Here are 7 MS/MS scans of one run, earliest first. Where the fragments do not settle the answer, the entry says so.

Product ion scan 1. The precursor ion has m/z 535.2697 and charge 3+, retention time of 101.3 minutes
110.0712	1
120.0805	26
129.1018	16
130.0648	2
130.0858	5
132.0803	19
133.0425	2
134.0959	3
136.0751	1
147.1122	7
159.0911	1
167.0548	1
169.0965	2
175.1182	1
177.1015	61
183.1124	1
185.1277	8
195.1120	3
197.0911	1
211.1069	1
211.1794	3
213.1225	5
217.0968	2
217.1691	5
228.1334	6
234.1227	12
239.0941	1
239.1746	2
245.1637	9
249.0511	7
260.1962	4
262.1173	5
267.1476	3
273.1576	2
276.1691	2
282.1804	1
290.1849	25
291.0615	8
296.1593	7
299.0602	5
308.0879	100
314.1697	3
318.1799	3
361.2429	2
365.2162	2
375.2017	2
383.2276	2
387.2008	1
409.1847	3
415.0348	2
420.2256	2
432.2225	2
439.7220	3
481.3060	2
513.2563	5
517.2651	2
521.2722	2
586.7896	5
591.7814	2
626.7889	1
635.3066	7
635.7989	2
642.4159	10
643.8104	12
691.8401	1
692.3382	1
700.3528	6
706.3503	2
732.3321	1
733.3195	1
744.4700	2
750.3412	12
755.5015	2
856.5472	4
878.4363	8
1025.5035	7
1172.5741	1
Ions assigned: y1 +K = 147.1122, y2 +L = 260.1962, y3 +C[Carbamidomethyl] = 420.2256, y4 +T = 521.2722, y6 +DN = 750.3412, y7 +K = 878.4363, y7 2+ = 439.7220, y8 +F = 1025.5035, y8 2+ = 513.2563, y9 +F = 1172.5741, y9 2+ = 586.7896, y10 2+ +N = 643.8104, y11 2+ +L = 700.3528, b2 +[Carbamidomethyl]-FL = 318.1799, b3 +N = 432.2225, y1-H2O = 129.1018, y1-NH3 = 130.0858, y6-H2O = 732.3321, y6-NH3 = 733.3195, y11-NH3 2+ = 691.8401, a1 = 177.1015, a2 = 290.1849, int. LN = 228.1334, int. NF-CO = 234.1227, int. NF = 262.1173, int. FK = 276.1691, int. LNF = 375.2017, int. NFF = 409.1847, imm. F = 120.0805, imm. C(cam) = 133.0425, y11-NH3 2+ M+1 = 692.3382
Sequence: [Carbamidomethyl]-FLNFFKDNTC[Carbamidomethyl]LK
Assignment confidence: 85%
Also possible: anything else, probability 15%
Molecular formula: C74H110N18O20S | Precursor mass error: +0.5 ppm | Intensity explained: 50% | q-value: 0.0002 | Protein match: GDNF family receptor alpha-1 (GFRA1, P56159) | Neutral mass: 1602.787 Da | Order taken from the database: D7-N8

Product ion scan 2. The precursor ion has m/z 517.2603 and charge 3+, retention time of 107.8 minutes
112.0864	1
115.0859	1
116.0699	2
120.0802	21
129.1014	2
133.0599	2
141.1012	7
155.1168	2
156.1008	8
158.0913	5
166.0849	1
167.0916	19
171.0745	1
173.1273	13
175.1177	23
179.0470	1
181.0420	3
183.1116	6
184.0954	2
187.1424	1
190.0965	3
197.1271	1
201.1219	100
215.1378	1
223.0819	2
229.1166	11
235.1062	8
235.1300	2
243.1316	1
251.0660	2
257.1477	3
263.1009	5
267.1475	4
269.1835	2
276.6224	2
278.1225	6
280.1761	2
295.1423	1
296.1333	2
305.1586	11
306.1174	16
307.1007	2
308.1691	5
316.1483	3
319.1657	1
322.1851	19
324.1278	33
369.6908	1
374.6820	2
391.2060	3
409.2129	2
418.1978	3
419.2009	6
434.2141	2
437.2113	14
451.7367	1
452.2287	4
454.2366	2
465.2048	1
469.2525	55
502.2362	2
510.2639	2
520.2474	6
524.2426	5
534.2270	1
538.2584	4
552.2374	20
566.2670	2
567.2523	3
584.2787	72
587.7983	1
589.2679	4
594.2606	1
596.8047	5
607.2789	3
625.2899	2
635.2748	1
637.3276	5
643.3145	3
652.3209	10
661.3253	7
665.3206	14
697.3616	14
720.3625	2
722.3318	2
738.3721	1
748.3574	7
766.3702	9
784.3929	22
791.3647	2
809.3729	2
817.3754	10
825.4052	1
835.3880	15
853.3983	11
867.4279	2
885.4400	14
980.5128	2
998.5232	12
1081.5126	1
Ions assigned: y1 +R = 175.1177, y2 +F = 322.1851, y3 +F = 469.2525, y3 2+ = 235.1300, y4 +D = 584.2787, y5 +L = 697.3616, y6 +S = 784.3929, y7 +T = 885.4400, y8 +L = 998.5232, y9 2+ +H[Carbamidomethyl] = 596.8047, y10 2+ +E = 661.3253, b2 +DI = 229.1166, b4 +EH[Carbamidomethyl] = 552.2374, b4 2+ = 276.6224, b5 +L = 665.3206, b6 +T = 766.3702, b7 +S = 853.3983, b9 +LD = 1081.5126, y1-NH3 = 158.0913, y2-NH3 = 305.1586, y3-NH3 = 452.2287, y4-H2O = 566.2670, y4-NH3 = 567.2523, y7-H2O = 867.4279, y7-H2O 2+ = 434.2141, y8-H2O = 980.5128, y9-H2O 2+ = 587.7983, y10-H2O 2+ = 652.3209, b4-H2O = 534.2270, b6-H2O = 748.3574, b6-H2O 2+ = 374.6820, b7-H2O = 835.3880, b7-H2O 2+ = 418.1978, a2 = 201.1219, a4 = 524.2426, a5 = 637.3276, a6 = 738.3721, a7 = 825.4052, int. LT-CO = 187.1424, int. LT-H2O = 197.1271, int. LT = 215.1378, int. DF-CO = 235.1062, int. IE = 243.1316, int. DF = 263.1009, int. FF-CO = 267.1475, int. H[Carbamidomethyl]L-CO = 280.1761, int. FF = 295.1423, int. EH[Carbamidomethyl]-CO = 296.1333, int. EH[Carbamidomethyl]-H2O = 306.1174, int. H[Carbamidomethyl]L = 308.1691, int. SLD = 316.1483, int. EH[Carbamidomethyl] = 324.1278, int. IEH[Carbamidomethyl]-H2O = 419.2009, int. IEH[Carbamidomethyl] = 437.2113, int. EH[Carbamidomethyl]LT = 538.2584, imm. R-NH3 = 112.0864, imm. F = 120.0802
Sequence: DIEH[Carbamidomethyl]LTSLDFFR
Assignment confidence: 75%
Also possible: anything else, probability 25%
Neutral mass: 1548.759 Da

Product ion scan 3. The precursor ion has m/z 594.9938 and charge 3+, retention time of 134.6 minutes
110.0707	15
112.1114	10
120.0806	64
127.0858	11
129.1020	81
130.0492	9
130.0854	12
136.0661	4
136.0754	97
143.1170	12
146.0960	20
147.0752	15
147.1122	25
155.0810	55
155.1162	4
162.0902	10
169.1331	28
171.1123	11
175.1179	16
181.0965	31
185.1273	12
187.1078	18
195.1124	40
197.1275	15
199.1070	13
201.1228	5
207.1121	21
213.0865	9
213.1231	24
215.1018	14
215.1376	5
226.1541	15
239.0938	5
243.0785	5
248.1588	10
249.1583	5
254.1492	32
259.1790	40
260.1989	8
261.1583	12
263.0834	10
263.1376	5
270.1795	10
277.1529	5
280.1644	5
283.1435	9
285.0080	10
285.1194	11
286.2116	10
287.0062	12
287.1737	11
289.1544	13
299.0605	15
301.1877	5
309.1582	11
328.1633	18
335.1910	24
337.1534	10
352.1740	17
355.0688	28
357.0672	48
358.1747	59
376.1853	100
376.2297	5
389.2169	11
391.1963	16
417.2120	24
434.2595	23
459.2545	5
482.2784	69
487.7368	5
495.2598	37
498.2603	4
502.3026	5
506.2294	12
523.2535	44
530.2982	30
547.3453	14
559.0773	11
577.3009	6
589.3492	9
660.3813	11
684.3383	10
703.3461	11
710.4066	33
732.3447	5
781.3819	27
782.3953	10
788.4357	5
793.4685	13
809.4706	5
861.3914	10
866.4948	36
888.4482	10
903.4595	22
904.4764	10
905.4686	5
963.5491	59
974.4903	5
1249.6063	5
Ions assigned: y1 +K = 147.1122, y2 +T = 248.1588, y3 +S = 335.1910, y4 +V = 434.2595, y5 +I = 547.3453, y6 +Y = 710.4066, y7 +V = 809.4706, y8 +G = 866.4948, y9 +P = 963.5491, y9 2+ = 482.2784, b2 +[Delta:H(2)C(2)]-VS = 213.1231, b3 +Y = 376.1853, b4 +F = 523.2535, b9 = 974.4903, y1-H2O = 129.1020, y1-NH3 = 130.0854, b2-H2O = 195.1124, b3-H2O = 358.1747, b6-H2O = 703.3461, a2 = 185.1273, a4 = 495.2598, int. PG-CO = 127.0858, int. PG = 155.0810, int. VP-CO = 169.1331, int. PT-CO = 171.1123, int. PT-H2O = 181.0965, int. VS = 187.1078, int. VP = 197.1275, int. PT = 199.1070, int. TV = 201.1228, int. YI-CO = 249.1583, int. VPG = 254.1492, int. VY = 263.1376, int. YI = 277.1529, int. PGVY = 417.2120, int. PGVYI = 530.2982, imm. F = 120.0806, imm. Y = 136.0754
Sequence: [Delta:H(2)C(2)]-VSYFPTVPGVYIVSTK
Assignment confidence: 90%
Precursor mass error: -0.4 ppm | Intensity explained: 61% | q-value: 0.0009 | Protein match: Filamin-B (FLNB, O75369) | Neutral mass: 1781.960 Da | Order taken from the database: V1-S2, P5-V7

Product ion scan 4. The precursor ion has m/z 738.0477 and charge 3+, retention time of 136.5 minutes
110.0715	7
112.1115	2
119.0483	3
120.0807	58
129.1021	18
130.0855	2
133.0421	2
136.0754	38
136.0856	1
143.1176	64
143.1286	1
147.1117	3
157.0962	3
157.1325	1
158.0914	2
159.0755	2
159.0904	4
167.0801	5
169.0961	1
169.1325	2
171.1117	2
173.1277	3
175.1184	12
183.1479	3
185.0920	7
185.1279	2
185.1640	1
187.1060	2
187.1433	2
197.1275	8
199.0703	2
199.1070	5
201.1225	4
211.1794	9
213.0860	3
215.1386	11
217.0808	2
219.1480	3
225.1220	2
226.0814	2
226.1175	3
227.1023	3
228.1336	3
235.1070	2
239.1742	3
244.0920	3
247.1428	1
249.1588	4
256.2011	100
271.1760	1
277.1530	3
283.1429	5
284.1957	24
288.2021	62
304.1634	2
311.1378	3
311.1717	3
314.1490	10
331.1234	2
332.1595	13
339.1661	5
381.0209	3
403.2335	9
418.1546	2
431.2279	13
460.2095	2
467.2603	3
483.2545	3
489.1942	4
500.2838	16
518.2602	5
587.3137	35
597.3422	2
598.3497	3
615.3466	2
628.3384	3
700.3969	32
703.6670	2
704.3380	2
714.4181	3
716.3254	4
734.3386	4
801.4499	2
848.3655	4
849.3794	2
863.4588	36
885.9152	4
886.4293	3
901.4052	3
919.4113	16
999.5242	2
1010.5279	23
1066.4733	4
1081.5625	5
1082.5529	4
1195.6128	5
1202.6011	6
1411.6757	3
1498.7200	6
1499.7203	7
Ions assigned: y1 +R = 175.1184, y2 +I = 288.2021, y3 +D = 403.2335, y4 +P = 500.2838, y5 +S = 587.3137, y6 +L = 700.3969, y7 +Y = 863.4588, y8 +F = 1010.5279, y9 +A = 1081.5625, y10 +N = 1195.6128, y12 +SE = 1411.6757, y13 +S = 1498.7200, b1 +[Carbamidomethyl]-L = 171.1117, b2 +L = 284.1957, b5 +PSF = 615.3466, b6 +V = 714.4181, b7 +S = 801.4499, b11 = 1202.6011, y1-NH3 = 158.0914, y2-NH3 = 271.1760, y4-NH3 = 483.2545, b5-H2O = 597.3422, b9-H2O = 999.5242, a1 = 143.1176, a2 = 256.2011, int. PS-CO = 157.0962, int. PS-H2O = 167.0801, int. VS-H2O = 169.0961, int. LS-CO = 173.1277, int. PS = 185.0920, int. VS = 187.1060, int. SE-H2O = 199.0703, int. LS = 201.1225, int. PD = 213.0860, int. SE = 217.0808, int. FV-CO = 219.1480, int. EN-H2O = 226.0814, int. SF = 235.1070, int. EN = 244.0920, int. FV = 247.1428, int. YL-CO = 249.1588, int. YL = 277.1530, int. FY-CO = 283.1429, int. FY = 311.1378, int. PSF-H2O = 314.1490, int. SEN = 331.1234, int. PSF = 332.1595, int. SSEN = 418.1546, int. PSFV = 431.2279, int. PSFVS = 518.2602, imm. F = 120.0807, imm. Y = 136.0754, y13 M+1 = 1499.7203
Sequence: [Carbamidomethyl]-LLPSFVSSENAFYLSPDIR
Assignment confidence: 85%
Also possible: anything else, probability 15%
Molecular formula: C102H154N24O31 | Precursor mass error: +0.0 ppm | Intensity explained: 79% | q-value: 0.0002 | Protein match: Collagen alpha-3(VI) chain (COL6A3, P12111) | Neutral mass: 2211.121 Da | Order taken from the database: P3-F5, S8-E9

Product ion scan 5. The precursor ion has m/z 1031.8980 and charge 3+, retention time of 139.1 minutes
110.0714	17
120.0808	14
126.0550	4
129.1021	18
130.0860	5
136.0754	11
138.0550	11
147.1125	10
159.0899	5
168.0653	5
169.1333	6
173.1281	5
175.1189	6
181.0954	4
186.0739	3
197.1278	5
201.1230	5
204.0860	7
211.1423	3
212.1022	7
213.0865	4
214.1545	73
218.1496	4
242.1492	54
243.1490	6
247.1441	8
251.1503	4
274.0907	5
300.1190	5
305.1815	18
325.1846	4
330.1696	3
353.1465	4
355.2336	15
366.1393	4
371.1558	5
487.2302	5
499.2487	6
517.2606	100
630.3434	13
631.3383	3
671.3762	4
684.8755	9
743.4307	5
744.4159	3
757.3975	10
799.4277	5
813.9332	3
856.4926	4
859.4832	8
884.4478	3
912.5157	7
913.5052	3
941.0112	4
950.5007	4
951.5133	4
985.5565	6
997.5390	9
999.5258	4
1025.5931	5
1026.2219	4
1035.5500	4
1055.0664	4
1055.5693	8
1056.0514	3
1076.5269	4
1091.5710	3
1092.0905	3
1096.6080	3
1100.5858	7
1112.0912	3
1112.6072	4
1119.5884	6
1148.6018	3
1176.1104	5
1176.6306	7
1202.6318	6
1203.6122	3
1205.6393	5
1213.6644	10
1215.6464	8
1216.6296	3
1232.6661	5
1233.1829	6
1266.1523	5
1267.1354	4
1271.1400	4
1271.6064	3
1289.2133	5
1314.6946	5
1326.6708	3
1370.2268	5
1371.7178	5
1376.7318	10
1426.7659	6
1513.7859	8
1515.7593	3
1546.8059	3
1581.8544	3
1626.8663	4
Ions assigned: y1 +K = 147.1125, y2 +A = 218.1496, y3 +S = 305.1815, y5 +PD = 517.2606, y6 +I = 630.3434, y7 +L = 743.4307, y9 +EL = 985.5565, y10 +D = 1100.5858, y11 +I = 1213.6644, y12 +Y = 1376.7318, y13 +H = 1513.7859, y13 2+ = 757.3975, y14 +I = 1626.8663, y14 2+ = 813.9332, y18 2+ = 999.5258, y22 2+ = 1205.6393, y25 2+ +SNK = 1370.2268, y26 2+ +I = 1426.7659, y26 3+ = 951.5133, b2 +[Carbamidomethyl]-AI = 242.1492, b3 +I = 355.2336, b7 = 799.4277, b8 +I = 912.5157, b9 +L = 1025.5931, b13 2+ = 684.8755, b16 2+ +VIH = 859.4832, b17 2+ +Y = 941.0112, b19 2+ +ID = 1055.0664, b20 2+ +E = 1119.5884, b22 2+ +LL = 1232.6661, b23 2+ +I = 1289.2133, y1-H2O = 129.1021, y1-NH3 = 130.0860, y2-NH3 = 201.1230, y5-H2O = 499.2487, a2 = 214.1545, prec-NH3 3+ = 1026.2219, int. IP = 211.1423, int. PD = 213.0865, int. IH = 251.1503, int. PDS = 300.1190, int. PDSA = 371.1558, imm. H = 110.0714, imm. Y = 136.0754, b19 2+ M+1 = 1055.5693
Sequence: [Carbamidomethyl]-AIISNKDILATNGVIHYIDELLIPDSAK
Assignment confidence: 55%
Also possible: anything else, probability 45%
Neutral mass: 3092.672 Da

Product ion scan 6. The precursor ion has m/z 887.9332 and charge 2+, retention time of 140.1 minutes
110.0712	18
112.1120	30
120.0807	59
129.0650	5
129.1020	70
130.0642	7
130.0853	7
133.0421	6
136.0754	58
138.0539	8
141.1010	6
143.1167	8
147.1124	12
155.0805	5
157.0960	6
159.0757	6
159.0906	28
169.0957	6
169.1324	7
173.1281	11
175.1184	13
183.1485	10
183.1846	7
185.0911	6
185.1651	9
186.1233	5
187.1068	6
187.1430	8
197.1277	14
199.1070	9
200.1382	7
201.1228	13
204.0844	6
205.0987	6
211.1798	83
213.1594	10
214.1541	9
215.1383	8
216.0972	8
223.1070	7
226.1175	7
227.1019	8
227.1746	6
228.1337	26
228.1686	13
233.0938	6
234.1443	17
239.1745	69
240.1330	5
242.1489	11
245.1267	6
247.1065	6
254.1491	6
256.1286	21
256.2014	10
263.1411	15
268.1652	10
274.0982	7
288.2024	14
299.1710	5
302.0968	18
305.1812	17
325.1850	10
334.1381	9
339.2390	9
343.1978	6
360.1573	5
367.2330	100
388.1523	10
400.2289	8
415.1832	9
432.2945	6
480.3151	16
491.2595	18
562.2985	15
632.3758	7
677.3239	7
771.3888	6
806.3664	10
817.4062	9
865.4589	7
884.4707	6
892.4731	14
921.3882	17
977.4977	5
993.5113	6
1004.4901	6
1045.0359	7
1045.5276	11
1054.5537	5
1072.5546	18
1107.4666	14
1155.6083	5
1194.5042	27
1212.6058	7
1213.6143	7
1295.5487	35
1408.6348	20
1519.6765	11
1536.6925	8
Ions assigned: y1 +K = 147.1124, y2 +S = 234.1443, y3 +A = 305.1812, y4 +W = 491.2595, y5 +A = 562.2985, y6 +D = 677.3239, y7 +E = 806.3664, y8 +D = 921.3882, y9 +W = 1107.4666, y10 +S = 1194.5042, y11 +T = 1295.5487, y12 +L = 1408.6348, y13 +Q = 1536.6925, b2 +[Delta:H(2)C(2)]-VL = 239.1745, b3 +Q = 367.2330, b4 +L = 480.3151, y1-H2O = 129.1020, y1-NH3 = 130.0853, y13-NH3 = 1519.6765, a2 = 211.1798, a3 = 339.2390, int. QLT-H2O = 325.1850, int. QLT = 343.1978, imm. W = 159.0906
Sequence: [Delta:H(2)C(2)]-VLQLTSWDEDAWASK
Assignment confidence: 85%
Also possible: anything else, probability 15%
Precursor mass error: -3.1 ppm | Intensity explained: 44% | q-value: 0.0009 | Protein match: Vinculin (VCL, P18206) | Neutral mass: 1773.852 Da | Order taken from the database: V1-L2

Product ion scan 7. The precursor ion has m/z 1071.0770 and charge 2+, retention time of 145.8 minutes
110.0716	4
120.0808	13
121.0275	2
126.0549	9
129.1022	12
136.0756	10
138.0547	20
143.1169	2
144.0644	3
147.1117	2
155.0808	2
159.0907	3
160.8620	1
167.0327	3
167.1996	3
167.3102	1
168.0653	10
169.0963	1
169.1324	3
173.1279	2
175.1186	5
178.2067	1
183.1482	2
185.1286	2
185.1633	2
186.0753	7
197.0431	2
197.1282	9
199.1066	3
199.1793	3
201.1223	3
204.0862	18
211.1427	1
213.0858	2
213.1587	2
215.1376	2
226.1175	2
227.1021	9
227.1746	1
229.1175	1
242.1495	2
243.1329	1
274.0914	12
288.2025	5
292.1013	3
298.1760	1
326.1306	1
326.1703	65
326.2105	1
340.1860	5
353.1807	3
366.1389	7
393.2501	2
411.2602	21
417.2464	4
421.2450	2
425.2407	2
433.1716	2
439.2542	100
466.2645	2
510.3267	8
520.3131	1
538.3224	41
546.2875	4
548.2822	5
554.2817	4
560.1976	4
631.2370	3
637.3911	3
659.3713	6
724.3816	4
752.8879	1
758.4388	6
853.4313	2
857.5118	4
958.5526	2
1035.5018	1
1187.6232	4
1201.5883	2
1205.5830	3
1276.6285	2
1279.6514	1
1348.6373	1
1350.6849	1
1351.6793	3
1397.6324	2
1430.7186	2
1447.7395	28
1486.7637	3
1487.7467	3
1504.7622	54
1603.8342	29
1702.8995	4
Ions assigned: y1 +R = 175.1186, y2 +L = 288.2025, y3 +E = 417.2464, y4 +E = 546.2875, y5 +L = 659.3713, y6 +V = 758.4388, y7 +V = 857.5118, y8 +T = 958.5526, y10 +DN = 1187.6232, y11 +Y = 1350.6849, y12 +P = 1447.7395, y13 +G = 1504.7622, y13 2+ = 752.8879, y14 +V = 1603.8342, y15 +V = 1702.8995, b2 +[Delta:H(2)C(2)]-LG = 197.1282, b3 +E = 326.1703, b4 +L = 439.2542, b5 +V = 538.3224, b6 +V = 637.3911, y12-NH3 = 1430.7186, y13-H2O = 1486.7637, y13-NH3 = 1487.7467, b4-H2O = 421.2450, b5-H2O = 520.3131, a2 = 169.1324, a3 = 298.1760, a4 = 411.2602, a5 = 510.3267, int. GP = 155.0808, int. TV-CO = 173.1279, int. LV-CO = 185.1633, int. TV = 201.1223, int. LV = 213.1587, int. EL-CO = 215.1376, int. EL = 243.1329, int. GPYD = 433.1716, imm. Y = 136.0756
Sequence: [Delta:H(2)C(2)]-LGELVVGPYDNTVVLEELR
Assignment confidence: 90%
Precursor mass error: -1.0 ppm | Intensity explained: 67% | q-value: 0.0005 | Protein match: Collagen alpha-1(XII) chain (COL12A1, Q99715) | Neutral mass: 2140.139 Da | Order taken from the database: L1-G2, D10-N11

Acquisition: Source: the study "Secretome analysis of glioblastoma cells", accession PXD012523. The sample comes from Homo sapiens. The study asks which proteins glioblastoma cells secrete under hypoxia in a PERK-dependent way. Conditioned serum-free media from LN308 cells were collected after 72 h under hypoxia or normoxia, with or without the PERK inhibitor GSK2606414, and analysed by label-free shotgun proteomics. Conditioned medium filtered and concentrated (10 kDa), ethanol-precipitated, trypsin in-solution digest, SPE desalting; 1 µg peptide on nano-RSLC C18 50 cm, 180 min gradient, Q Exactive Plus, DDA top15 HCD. Conditions of this sample: strain: LN308 glioblastoma cell line; material: conditioned medium (secretome); medium: serum-free DMEM; extract: ethanol-precipitated proteins, tryptic digest. Peptides were generated by digestion with trypsin. How were the ions fragmented? By HCD.